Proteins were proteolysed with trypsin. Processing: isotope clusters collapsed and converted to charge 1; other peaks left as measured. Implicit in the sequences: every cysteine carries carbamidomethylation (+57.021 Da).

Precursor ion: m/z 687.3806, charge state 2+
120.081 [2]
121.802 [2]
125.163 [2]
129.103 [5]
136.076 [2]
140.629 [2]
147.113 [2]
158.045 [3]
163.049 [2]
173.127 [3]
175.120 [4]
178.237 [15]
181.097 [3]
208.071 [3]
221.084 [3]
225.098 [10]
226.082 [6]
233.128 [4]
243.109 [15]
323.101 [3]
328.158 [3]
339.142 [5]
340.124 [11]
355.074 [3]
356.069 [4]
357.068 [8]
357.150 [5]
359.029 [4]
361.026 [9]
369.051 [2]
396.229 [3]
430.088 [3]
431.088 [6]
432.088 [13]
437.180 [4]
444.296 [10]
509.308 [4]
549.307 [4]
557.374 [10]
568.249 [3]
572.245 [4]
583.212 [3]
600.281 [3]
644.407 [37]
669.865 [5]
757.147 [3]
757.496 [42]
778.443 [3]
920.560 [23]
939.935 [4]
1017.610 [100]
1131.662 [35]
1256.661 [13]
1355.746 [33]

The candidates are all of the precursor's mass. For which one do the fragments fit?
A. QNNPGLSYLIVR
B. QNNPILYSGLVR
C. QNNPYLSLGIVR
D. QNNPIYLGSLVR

Best fit: C

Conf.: 0.99
Assigned peaks: 136.076 = imm(Y), 175.120 = y1, 225.098 = b2-H2O, 226.082 = b2-NH3, 243.109 = b2, 339.142 = b3-H2O, 340.124 = b3-NH3, 357.150 = b3, 437.180 = b4-NH3, 444.296 = y4, 509.308 = y9++, 557.374 = y5, 644.407 = y6, 757.496 = y7, 920.560 = y8, 1017.610 = y9, 1131.662 = y10